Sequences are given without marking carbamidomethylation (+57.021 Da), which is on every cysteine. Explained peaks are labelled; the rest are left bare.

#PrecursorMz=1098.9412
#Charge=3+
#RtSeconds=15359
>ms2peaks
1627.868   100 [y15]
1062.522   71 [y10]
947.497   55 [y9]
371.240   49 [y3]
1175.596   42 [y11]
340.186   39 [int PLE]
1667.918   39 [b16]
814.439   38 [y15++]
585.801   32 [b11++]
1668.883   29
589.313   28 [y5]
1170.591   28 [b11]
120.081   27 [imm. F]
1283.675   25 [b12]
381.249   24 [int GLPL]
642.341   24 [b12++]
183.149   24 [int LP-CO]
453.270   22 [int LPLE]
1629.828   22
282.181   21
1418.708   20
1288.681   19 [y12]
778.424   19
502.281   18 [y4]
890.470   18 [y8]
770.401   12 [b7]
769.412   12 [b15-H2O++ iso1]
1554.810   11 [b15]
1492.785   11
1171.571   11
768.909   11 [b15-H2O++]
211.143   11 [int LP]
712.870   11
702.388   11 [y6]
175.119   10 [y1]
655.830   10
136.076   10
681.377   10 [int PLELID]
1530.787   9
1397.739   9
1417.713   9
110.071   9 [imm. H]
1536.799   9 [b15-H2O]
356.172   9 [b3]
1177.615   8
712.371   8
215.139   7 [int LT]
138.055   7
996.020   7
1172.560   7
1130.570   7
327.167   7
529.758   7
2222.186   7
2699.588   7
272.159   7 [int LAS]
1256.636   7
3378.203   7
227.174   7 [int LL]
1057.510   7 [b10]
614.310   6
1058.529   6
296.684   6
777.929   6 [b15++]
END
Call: FAHFPGLASELLLTGLPLELIDGSTLSMPVR
Certainty: high, 90%
Molecular formula: C152H244N36O43S
Calculated monoisotopic mass: 3293.7734 Da
Mass error: +8.6 ppm
Protein match: Up-regulator of cell proliferation (URGCP, Q8TCY9)
Position in protein: 643-673
Taxon: Homo sapiens
Neutral mass: 3293.802 Da

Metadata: The material is from Homo sapiens. The study asks how miR-625-3p causes oxaliplatin resistance in colorectal cancer cells. HCT116 cells with doxycycline-inducible miR-625-3p or control shRNA were treated or not with 16 µM oxaliplatin. They were compared by triple-SILAC proteome and phosphoproteome profiling in two parallel experiments of three labelled conditions, each done in triplicate. Sample conditions: strain: HCT116; material: cells; medium: SILAC RPMI 1640 with dialysed fetal bovine serum; method: triple SILAC, Q Exactive DDA Top12 proteome. Digestion: trypsin. Dissociation method: HCD.